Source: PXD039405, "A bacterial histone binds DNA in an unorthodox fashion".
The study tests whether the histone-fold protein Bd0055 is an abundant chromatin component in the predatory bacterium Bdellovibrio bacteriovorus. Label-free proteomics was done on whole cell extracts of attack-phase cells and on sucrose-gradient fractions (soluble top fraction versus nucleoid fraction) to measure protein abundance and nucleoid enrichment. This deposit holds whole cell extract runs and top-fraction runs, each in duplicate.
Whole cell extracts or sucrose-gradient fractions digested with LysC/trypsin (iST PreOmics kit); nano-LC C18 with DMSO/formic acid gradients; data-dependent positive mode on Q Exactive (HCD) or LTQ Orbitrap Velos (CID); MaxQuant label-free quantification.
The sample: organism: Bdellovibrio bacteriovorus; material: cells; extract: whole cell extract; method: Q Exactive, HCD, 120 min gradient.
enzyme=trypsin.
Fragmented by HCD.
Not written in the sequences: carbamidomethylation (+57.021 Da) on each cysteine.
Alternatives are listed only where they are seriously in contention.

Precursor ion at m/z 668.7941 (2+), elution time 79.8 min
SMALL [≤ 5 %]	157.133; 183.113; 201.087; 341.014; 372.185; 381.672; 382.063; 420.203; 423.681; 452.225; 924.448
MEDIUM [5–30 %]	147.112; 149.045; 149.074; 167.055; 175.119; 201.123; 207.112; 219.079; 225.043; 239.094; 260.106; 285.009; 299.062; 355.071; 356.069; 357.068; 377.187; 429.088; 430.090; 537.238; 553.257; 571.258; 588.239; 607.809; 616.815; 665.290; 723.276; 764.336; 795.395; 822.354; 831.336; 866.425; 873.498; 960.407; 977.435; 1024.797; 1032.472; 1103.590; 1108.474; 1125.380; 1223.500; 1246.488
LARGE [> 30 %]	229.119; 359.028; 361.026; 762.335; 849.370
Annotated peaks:
175.119 y1
201.123 a2
229.119 b2
381.672 y6²⁺
420.203 y3
665.290 y5
762.335 y6
849.370 y7
960.407 y8-NH3
977.435 y8
1108.474 y9
1223.500 y10
Leading candidate: IDMQSPNMNMR 99%
PTMs: none
Molecular formula: C52H89N17O18S3
Calculated mass: 1335.5734 Da
Precursor mass error: +0.2 ppm
Intensity explained: 39%
Backbone bonds with an ion: 8 of 10
Protein match: Glutamine--tRNA ligase (glnS, A0A1Z3N9S1)
Stretches of unproven order: N7-M8, N9-M10